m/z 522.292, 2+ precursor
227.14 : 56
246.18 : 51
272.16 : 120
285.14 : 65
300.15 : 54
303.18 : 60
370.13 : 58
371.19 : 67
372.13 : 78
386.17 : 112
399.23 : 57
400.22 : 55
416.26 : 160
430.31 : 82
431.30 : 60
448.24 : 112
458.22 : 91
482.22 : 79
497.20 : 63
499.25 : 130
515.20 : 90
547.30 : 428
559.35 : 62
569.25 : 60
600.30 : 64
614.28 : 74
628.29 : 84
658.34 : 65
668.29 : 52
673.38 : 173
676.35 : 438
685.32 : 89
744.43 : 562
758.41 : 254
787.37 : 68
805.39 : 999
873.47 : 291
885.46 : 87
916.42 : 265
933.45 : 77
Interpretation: [Carbamidomethyl]-IEANEALVK
Match confidence: high
Not ruled out: n/a
Calculated monoisotopic mass: 1042.5659 Da
Matched intensity: 28%
Backbone bonds with an ion: 7 of 8
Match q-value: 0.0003
Source protein: ATP synthase F(1) complex subunit delta, mitochondrial (ATP5F1D, P30049)
Protein's organism: Homo sapiens
Explained peaks:
y2 246.18
a2 272.16
b2 300.15
b3 371.19
y4 430.31
y5 559.35
b5 614.28
b6-17 668.29
y6 673.38
b6 685.32
y7 744.43
y8 873.47

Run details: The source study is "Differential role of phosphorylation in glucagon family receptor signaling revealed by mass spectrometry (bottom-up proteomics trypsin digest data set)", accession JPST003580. The sample derives from Homo sapiens. The sample: strain: FreeStyle 293-F; material: cells; treatment: glucagon (1-29); dose: 1 µM; time: 10 min. The sample was digested using trypsin.